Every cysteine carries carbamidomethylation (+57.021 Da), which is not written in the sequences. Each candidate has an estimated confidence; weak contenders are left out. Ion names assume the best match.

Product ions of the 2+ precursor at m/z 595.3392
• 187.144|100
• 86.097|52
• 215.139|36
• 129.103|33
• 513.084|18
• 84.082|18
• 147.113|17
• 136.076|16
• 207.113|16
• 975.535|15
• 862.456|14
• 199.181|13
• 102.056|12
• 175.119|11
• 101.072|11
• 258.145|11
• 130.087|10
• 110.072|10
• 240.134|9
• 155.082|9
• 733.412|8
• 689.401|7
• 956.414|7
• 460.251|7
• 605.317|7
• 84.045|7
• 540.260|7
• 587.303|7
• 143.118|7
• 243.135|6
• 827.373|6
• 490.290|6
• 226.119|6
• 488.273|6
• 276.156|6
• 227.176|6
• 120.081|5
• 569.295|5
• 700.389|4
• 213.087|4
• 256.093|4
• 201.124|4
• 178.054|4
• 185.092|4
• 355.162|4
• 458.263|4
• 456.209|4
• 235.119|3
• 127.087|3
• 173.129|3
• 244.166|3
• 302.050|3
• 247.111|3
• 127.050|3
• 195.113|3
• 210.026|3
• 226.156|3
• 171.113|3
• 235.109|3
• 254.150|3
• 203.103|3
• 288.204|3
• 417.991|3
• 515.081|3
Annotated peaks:
y1: 147.113
y2: 276.156
y4: 490.290
y5: 605.317
y6: 733.412
y7: 862.456
y8: 975.535
y8++: 488.273
b2: 215.139
b6: 700.389
y1-H2O: 129.103
y1-NH3: 130.087
y2-H2O: 258.145
y5-H2O: 587.303
a2: 187.144
int. II-CO: 199.181
int. II: 227.176
int. IE: 243.135
int. KDTL: 458.263
imm E-H2O: 84.045
imm K-NH3: 84.082
imm L/I: 86.097
imm E: 102.056
Likeliest peptide: TIIEKDTLEK [99%]
Formula: C52H92N12O19
Precursor error: +3.1 ppm
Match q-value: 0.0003
Observed mass: 1188.664 Da
Residues the ladder does not order: T1-I2, T7-L8

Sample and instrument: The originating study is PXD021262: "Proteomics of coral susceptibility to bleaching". Sample details: organism: Montipora capitata; material: coral tissue and skeletal matrix. The digestion used trypsin. Instrument: Q Exactive (fragmentation by HCD).